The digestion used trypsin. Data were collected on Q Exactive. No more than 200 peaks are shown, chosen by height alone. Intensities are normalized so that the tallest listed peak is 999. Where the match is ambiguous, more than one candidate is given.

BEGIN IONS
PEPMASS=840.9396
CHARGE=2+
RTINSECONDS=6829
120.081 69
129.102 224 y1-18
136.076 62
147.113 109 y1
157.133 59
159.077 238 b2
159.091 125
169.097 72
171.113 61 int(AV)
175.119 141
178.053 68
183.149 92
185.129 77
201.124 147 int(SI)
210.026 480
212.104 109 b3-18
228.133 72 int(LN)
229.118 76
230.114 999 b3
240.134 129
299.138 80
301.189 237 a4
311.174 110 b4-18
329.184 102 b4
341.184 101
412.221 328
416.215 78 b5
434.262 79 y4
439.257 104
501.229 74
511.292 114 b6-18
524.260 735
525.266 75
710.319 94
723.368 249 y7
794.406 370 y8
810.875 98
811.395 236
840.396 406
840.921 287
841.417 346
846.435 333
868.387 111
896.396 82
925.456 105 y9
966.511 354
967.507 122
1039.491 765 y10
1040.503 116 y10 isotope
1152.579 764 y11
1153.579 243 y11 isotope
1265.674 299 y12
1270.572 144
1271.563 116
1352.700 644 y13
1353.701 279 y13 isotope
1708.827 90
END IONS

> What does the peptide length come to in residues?
Length: 17 residues.

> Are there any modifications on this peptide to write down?
No, none.

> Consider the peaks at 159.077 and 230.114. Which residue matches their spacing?
Taking the difference yields 71.037, in agreement with alanine (A), residue mass 71.037.

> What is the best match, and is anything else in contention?
TGAVSILNMASMASSIK (99%)

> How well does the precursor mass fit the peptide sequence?
The expected m/z is 840.9366, making the error +3.6 ppm.

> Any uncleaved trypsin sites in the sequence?
No missed sites.

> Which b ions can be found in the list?
b2, b3, b4 and b5.